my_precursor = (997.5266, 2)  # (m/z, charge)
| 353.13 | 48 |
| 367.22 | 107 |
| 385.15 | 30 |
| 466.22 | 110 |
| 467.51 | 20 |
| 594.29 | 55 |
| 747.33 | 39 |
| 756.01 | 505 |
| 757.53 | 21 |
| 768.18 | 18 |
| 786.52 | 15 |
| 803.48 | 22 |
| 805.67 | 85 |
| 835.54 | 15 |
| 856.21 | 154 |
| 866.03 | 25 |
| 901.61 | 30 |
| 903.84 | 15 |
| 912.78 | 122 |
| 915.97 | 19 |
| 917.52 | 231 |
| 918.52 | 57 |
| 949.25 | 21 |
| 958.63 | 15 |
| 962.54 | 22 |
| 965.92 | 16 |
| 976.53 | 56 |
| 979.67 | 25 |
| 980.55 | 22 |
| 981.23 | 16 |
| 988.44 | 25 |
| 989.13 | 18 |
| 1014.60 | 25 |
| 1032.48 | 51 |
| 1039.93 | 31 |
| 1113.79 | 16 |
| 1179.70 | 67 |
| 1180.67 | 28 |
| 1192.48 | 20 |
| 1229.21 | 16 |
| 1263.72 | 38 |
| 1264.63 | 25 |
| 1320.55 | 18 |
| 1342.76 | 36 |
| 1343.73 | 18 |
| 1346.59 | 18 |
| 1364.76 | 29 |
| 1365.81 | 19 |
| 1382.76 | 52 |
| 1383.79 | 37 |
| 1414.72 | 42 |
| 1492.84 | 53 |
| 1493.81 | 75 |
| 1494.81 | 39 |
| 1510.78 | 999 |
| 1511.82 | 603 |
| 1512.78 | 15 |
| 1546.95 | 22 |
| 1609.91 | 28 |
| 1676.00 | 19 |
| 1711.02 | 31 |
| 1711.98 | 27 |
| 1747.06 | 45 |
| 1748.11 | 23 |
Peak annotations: 803.48 -> y7, 917.52 -> y8, 1032.48 -> y9, 1179.70 -> y10, 1342.76 -> y11, 1510.78 -> y13, 756.01 -> y13++, 1609.91 -> y14, 805.67 -> y14++, 1711.02 -> y15, 856.21 -> y15++, 912.78 -> y16++, 962.54 -> b9, 1546.95 -> b14, 1676.00 -> b15, 1747.06 -> b16, 1014.60 -> y9-H2O, 1492.84 -> y13-H2O, 1493.81 -> y13-NH3, 367.22 -> b4-H2O, 466.22 -> b5-H2O, 918.52 -> y8 13C, 1180.67 -> y10 13C, 1343.73 -> y11 13C, 1494.81 -> y13-NH3 13C, 1511.82 -> y13 13C, 1711.98 -> y15 13C, 1748.11 -> b16 13C
What it could be:
* AVITVPAYFDNAQREATK, 99%
Modified residues: none | Elemental formula: C89H140N24O28 | Calculated monoisotopic mass: 1993.0269 Da | Error: +5.9 ppm | Protein match: Chaperone protein DnaK (dnaK, Q4AAR4) | Position in protein: 114-131 | Observed mass: 1993.039 Da

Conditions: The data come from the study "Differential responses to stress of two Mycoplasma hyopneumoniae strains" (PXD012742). The study's record names Mesomycoplasma hyopneumoniae J and Mesomycoplasma hyopneumoniae 7448. The study compares proteome responses to heat and oxidative stress between a pathogenic (7448) and a non-pathogenic (J) strain of Mycoplasma hyopneumoniae. Cultures of each strain were grown under control or stress conditions, with biological replicates each analysed twice by LC-MS/MS. Recorded for this sample: strain: 7448; treatment: control (no stress). Cleavage enzyme: trypsin. Spectra were acquired by CID fragmentation; the instrument was LTQ Orbitrap Elite. Fragments were measured at unit resolution, so match them within 0.5 m/z.